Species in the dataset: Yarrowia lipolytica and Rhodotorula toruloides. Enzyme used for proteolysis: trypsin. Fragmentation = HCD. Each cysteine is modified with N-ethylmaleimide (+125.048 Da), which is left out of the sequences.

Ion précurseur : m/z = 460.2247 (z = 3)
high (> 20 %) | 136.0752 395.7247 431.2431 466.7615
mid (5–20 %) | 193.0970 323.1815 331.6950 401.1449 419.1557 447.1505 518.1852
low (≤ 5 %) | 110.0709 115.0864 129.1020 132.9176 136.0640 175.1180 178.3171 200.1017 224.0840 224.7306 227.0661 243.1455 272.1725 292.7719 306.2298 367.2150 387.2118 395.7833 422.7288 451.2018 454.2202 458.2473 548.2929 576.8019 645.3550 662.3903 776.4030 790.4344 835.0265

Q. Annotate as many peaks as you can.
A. 175.1180 [y1]; 272.1725 [y2]; 662.3903 [y5]; 331.6950 [y5^2]; 367.2150 [y6^2]; 790.4344 [y7]; 395.7247 [y7^2]; 431.2431 [y8^2]; 466.7615 [y9^2]; 548.2929 [y10^2]; 576.8019 [y11^2]; 227.0661 [b2]; 447.1505 [b4]; 518.1852 [b5]; 645.3550 [y5-NH3]; 323.1815 [y5-NH3^2]; 387.2118 [y7-NH3^2]; 422.7288 [y8-NH3^2]; 458.2473 [y9-NH3^2]; 419.1557 [a4]; 454.2202 [precursor-H2O^3]; 200.1017 [internal-AAG]; 110.0709 [immonium H]; 136.0752 [immonium Y]

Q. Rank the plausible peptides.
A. [Gln->pyro-Glu]-QDGYAAGAPHRPR
Assignment confidence: almost certain

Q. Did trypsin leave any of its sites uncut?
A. Count: 0.